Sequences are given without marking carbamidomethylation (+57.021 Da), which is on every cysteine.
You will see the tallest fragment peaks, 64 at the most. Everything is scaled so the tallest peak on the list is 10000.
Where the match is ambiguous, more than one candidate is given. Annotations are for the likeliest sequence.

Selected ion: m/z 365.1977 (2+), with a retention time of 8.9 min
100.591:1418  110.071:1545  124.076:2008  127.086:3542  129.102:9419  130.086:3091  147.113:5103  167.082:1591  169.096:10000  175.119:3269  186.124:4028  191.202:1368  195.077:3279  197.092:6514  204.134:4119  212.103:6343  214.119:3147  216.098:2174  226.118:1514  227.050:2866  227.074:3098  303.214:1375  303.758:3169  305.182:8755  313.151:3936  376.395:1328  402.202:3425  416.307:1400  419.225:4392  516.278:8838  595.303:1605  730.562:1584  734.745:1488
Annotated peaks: y1-H2O (129.10), y1-NH3 (130.09), y1 (147.11), a2 (186.12), b2-NH3 (197.09), y2 (204.13), NP internal (212.10), b2 (214.12), NT internal (216.10), y3 (305.18), PNT internal (313.15), y4-NH3 (402.20), y4 (419.23), y5 (516.28)
Peptide candidates:
1. VNPNTGK 99%
Precursor mass error: -1.2 ppm
Share of listed intensity explained: 61%
Order not shown by the fragments: V1-N2

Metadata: The sample derives from Drosophila melanogaster. The sample: extract: affinity pull-down. Protease: trypsin. Mass spectrometer: Q Exactive. Fragmentation method: HCD.